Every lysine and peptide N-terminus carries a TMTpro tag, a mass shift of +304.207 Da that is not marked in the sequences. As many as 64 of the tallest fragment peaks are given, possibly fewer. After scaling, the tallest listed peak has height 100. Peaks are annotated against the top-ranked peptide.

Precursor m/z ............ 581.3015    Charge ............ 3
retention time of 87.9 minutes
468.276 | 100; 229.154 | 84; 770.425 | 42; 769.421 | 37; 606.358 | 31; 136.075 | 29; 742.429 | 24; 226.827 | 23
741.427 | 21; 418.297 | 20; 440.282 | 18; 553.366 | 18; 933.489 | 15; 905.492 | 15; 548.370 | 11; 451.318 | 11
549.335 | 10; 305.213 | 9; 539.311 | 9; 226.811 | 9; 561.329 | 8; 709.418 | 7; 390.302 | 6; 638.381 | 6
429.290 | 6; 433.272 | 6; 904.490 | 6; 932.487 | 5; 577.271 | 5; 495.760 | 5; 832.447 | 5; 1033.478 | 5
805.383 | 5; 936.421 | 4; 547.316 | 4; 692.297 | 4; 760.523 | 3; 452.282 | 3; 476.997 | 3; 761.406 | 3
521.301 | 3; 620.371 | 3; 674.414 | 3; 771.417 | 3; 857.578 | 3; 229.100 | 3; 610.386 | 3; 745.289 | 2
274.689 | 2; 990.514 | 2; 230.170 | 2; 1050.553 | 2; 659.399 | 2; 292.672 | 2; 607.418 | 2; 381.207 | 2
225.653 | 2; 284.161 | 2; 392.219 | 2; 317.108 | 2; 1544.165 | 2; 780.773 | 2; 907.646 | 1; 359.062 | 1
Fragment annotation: whole tag at 305.213, b1 at 452.282, b2-18 at 521.301, b2 at 539.311, y4 at 577.271, a3 at 610.386, b3-18 at 620.371, b3 at 638.381, y5 at 692.297, b4 at 709.418, y6 at 805.383, y7 at 936.421, y8 at 1033.478
Peptide: FSVAPMLDWTDR [90%]
Mods: only the fixed ones | Calculated mass: 1740.8830 Da | Share of listed intensity explained: 10% | Bonds covered: 8 of 11 | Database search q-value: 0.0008 | Measured neutral mass: 1740.883 Da | Order not shown by the fragments: W9-R12
Looks chimeric with: NQVDAFALTSLPPVIK, 4+, precursor 581.10. Ions: y1 at 451.318, b2 at 547.316, y4 at 760.523, b4 at 761.406, b5 at 832.447, y5 at 857.578, b7 at 1050.553

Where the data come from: Digestion enzyme: trypsin. Mass spectrometer used: Orbitrap Fusion Lumos.